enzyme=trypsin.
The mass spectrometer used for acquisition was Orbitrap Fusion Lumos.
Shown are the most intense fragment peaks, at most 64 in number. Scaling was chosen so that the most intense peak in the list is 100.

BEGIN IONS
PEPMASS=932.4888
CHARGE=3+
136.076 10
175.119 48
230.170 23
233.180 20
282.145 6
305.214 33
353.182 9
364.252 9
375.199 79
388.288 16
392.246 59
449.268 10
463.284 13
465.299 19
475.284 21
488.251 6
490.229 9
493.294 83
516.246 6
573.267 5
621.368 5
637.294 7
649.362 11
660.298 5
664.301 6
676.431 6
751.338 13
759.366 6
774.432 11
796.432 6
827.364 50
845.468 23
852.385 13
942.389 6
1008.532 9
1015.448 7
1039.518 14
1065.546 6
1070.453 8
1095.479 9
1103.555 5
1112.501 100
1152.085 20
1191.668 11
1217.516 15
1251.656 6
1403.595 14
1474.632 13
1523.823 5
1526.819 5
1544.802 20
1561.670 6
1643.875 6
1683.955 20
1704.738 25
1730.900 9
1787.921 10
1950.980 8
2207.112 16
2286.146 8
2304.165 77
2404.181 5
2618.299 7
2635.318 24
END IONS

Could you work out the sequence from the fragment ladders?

The precursor is at m/z 932.4888, its charge is 3+, and its neutral mass is 2794.445 Da.

In the y series, reading runs from the C-terminus and begins at water plus a proton (19.018):
y1 175.119: +156.101 = R
y3 375.199: +200.080 = perhaps A + E, or C + P (order unknown)
y4 490.229: +115.030 = D
y5 637.294: +147.065 = F
y6 751.338: +114.044 = N
y7 852.385: +101.047 = T
y8 1015.448: +163.063 = Y
y9 1112.501: +97.053 = P
y10 1544.802: +432.301 = K(+304.21)
y11 1643.875: +99.073 = V
y12 1730.900: +87.025 = S
y13 1787.921: +57.021 = G
y14 1950.980: +163.059 = Y
Spacing between the final y ion and MH+: 844.47 = a gap (residues unknown)

For the b series, read from the N-terminus and start from a proton (1.007):
b1 392.246: +391.239 = S with the terminal +304.21
b2 493.294: +101.048 = T
b 774.432: +281.138 = a gap (residues unknown)
b 845.468: +71.036 = A
b 1008.532: +163.064 = Y
b 1065.546: +57.014 = G
b 1251.656: +186.110 = perhaps S + V (order unknown)
b 1683.955: +432.299 = K(+304.21)

So far the sequence reads [+304.2071]-ST<281.138>AYGSVK[+304.2071]PYTNFD<200.080>R, with masses in place of the unread parts.

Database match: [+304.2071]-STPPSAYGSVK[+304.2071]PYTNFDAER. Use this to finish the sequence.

- PPS: calculated 281.138, observed 281.138
- AE: calculated 200.080, observed 200.080
Its calculated mass is 2794.442 Da, and the precursor gives 2794.445.

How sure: firm, 99%
Labelled peaks: 136.076 imm(Y) | 175.119 y(1) | 282.145 internal PPS | 305.214 intact tag | 353.182 internal PPSA | 364.252 a(1) | 375.199 y(3) | 392.246 b(1) | 465.299 a(2) | 475.284 b(2)-H2O | 490.229 y(4) | 493.294 b(2) | 516.246 internal PPSAY | 573.267 internal PPSAYG | 637.294 y(5) | 676.431 internal GSVK[+304.2071] | 751.338 y(6) | 774.432 b(5) | 845.468 b(6) | 852.385 y(7) | 1008.532 b(7) | 1015.448 y(8) | 1065.546 b(8) | 1095.479 y(9)-NH3 | 1103.555 y(17)^2 | 1112.501 y(9) | 1152.085 y(18)^2 | 1251.656 b(10) | 1544.802 y(10) | 1643.875 y(11) | 1683.955 b(11) | 1730.900 y(12) | 1787.921 y(13) | 1950.980 y(14) | 2286.146 y(18)-NH3